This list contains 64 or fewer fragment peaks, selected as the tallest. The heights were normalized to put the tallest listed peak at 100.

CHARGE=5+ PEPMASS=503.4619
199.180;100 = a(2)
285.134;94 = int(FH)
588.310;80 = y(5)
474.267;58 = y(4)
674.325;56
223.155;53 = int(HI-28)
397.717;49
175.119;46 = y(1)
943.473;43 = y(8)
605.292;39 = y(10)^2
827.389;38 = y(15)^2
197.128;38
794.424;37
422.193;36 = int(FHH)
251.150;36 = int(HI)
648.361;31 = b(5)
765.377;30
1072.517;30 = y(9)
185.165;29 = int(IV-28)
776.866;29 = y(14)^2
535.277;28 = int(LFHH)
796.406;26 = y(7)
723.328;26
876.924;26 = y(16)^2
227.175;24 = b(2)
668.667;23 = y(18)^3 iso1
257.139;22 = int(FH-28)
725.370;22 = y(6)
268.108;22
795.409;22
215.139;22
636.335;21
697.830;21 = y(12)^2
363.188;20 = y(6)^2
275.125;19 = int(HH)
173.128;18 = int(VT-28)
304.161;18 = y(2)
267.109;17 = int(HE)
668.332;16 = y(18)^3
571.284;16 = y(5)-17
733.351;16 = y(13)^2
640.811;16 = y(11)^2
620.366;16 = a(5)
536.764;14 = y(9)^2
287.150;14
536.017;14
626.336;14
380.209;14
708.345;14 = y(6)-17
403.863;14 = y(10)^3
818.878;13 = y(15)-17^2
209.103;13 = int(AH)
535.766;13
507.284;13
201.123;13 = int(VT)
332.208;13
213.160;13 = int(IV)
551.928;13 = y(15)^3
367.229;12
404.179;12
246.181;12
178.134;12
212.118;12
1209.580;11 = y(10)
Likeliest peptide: LLFHHIVTSANAHEFAHNGIER
Certainty: very strong, 99%
Molecular formula: C113H169N35O31
Error: +0.3 ppm
Explained intensity: 72%
Cleavages seen: 18 of 21
Source protein: HTH-type transcriptional regulator LuxT (luxT, B6ERN7)
Residues: 102-123
Taxon: Aliivibrio salmonicida
Observed mass: 2512.273 Da

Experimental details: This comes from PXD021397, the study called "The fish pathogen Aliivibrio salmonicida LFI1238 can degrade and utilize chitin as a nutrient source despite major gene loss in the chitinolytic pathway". The sample originates from Aliivibrio salmonicida LFI1238. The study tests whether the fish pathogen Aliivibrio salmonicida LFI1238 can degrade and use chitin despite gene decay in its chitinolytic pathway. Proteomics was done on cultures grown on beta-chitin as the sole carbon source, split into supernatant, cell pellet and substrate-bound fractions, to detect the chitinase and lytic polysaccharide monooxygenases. Cultures in minimal medium with 1% beta-chitin harvested at mid-exponential phase; supernatant, pellet and chitin-bound fractions; BugBuster lysis, TCA precipitation, short SDS-gel cleanup, in-gel trypsin digestion, C18 ZipTip; label-free LC-MS/MS on Q Exactive. Sample details: strain: LFI1238; medium: minimal medium with 1% beta-chitin as sole carbon source; time: mid-exponential phase. Digestion protease: trypsin. Instrument: Q Exactive, HCD.